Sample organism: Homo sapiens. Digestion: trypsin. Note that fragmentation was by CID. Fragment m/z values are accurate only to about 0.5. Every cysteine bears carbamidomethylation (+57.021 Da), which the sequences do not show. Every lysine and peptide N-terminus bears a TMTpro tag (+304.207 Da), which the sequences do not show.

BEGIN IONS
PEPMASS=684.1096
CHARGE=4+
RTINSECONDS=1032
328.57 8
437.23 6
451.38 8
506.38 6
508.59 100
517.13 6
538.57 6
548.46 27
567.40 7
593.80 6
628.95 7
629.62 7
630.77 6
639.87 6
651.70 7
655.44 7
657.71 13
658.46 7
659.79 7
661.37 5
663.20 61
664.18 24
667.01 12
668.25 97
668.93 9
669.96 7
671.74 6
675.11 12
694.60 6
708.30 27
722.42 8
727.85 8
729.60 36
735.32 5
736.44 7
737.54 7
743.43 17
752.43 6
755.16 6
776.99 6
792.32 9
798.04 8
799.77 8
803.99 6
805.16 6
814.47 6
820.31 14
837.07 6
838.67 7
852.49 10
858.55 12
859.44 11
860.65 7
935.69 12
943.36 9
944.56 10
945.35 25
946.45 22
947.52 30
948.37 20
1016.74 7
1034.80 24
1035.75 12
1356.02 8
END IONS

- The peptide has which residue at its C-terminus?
  Arginine, i.e. R.

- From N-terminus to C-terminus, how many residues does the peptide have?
  Residues: 19.

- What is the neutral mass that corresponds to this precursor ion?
  Evaluating 4 × (m/z − 1.00728) gives 2732.409 Da.

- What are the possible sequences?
  QDGPM[Oxidation]PKPHSVSLNDTETR (probable, 95%)

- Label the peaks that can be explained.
  y4 at 506.38, b2 at 548.46, y17^3+ at 729.60, b17^3+ at 820.31, y8 at 935.69, y14^2+ at 943.36, y9 at 1034.80, y9 isotope at 1035.75

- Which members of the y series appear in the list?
  y4, y8, y9, y14 and y17.

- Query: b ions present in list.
  b2 and b17.

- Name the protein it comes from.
  Vesicle-associated membrane protein-associated protein A (VAPA, Q9P0L0), residues 155 to 173.

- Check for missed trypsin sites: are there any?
  No missed sites.